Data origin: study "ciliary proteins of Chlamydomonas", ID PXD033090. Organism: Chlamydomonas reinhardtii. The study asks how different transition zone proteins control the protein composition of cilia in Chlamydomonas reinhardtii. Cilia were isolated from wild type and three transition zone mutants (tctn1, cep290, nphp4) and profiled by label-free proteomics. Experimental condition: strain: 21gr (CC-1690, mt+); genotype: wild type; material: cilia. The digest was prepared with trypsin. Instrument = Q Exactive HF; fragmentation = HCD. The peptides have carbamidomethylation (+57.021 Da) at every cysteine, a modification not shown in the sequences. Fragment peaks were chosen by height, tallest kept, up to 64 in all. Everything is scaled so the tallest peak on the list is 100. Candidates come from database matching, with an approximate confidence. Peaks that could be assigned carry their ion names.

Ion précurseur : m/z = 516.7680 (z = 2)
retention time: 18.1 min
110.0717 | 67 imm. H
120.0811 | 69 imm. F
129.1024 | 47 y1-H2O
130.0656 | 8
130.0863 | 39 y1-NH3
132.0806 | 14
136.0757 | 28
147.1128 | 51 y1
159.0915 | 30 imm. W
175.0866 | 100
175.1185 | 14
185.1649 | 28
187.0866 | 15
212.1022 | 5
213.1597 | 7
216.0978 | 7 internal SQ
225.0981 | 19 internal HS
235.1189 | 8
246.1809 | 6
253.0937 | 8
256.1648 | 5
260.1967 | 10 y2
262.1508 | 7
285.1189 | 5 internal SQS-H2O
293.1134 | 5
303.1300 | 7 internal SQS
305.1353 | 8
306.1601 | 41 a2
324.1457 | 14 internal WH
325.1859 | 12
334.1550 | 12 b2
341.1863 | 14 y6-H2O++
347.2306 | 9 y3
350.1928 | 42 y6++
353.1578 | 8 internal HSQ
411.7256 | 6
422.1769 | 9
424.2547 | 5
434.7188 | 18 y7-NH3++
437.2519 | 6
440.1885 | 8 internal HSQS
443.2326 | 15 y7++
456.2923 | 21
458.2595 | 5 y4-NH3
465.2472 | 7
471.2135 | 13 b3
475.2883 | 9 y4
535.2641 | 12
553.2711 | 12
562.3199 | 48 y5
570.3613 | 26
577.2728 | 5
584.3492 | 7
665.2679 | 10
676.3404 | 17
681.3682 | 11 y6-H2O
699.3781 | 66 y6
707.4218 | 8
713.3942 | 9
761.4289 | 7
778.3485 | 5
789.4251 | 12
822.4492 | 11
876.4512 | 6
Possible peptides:
1. FWHSQSLK (prob. 99%)
Modifications: none
Precursor error: +2.5 ppm
Matched intensity: 59%
Backbone bonds with an ion: 7 of 7
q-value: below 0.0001
From protein: Uncharacterized protein (CHLRE_15g637050v5, A8JEB9)
Position in protein: 28-35
Neutral mass: 1031.521 Da